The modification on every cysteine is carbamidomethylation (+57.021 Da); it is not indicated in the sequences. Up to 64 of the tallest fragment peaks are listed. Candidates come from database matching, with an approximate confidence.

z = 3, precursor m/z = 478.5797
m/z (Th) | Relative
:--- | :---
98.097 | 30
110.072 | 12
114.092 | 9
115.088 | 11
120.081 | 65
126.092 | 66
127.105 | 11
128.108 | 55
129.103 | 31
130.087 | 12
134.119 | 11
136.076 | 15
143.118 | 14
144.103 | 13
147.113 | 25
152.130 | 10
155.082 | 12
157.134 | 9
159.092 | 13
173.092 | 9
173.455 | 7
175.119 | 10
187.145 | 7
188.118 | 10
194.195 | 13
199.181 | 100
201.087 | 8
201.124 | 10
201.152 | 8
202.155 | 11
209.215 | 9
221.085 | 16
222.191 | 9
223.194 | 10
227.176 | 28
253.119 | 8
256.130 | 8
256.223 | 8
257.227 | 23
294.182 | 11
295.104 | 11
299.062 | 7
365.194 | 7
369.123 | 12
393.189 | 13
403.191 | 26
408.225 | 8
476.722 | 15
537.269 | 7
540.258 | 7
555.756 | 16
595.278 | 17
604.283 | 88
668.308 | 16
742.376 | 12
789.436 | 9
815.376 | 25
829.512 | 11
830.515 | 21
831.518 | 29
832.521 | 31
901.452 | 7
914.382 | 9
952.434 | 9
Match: ILPGTHFMENFK
Assignment confidence: 99%
Modified residues: none; Elemental formula: C67H100N16O17S; Error: -0.0 ppm; Explained intensity: 46%; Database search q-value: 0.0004; Neutral mass: 1432.717 Da
Ions assigned: immonium H at 110.072, immonium F at 120.081, y1-H2O at 129.103, y1-NH3 at 130.087, y1 at 147.113, a2 at 199.181, b2 at 227.176, internal-PGT at 256.130, y2 at 294.182, internal-PGTH at 393.189, y10+++ at 403.191, y3 at 408.225, y7++ at 476.722, y4 at 537.269, internal-PGTHF at 540.258, y9++ at 555.756, y10-H2O++ at 595.278, y10++ at 604.283, y5 at 668.308, y6 at 815.376, y7 at 952.434

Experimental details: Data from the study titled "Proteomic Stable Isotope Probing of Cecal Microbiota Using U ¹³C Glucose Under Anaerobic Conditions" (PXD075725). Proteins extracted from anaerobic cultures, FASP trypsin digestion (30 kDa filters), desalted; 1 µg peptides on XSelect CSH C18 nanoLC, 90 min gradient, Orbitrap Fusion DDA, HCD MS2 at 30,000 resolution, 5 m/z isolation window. Recorded for this sample: organism: mouse cecal microbiota; treatment: 100% U-13C glucose labelling; medium: deoxygenated M9 medium with 0.3 g/L sodium thioglycolate; setting: anaerobic incubation. Peptides were produced with trypsin as the protease. Fragmentation was carried out by HCD, with Orbitrap Fusion Lumos as the instrument.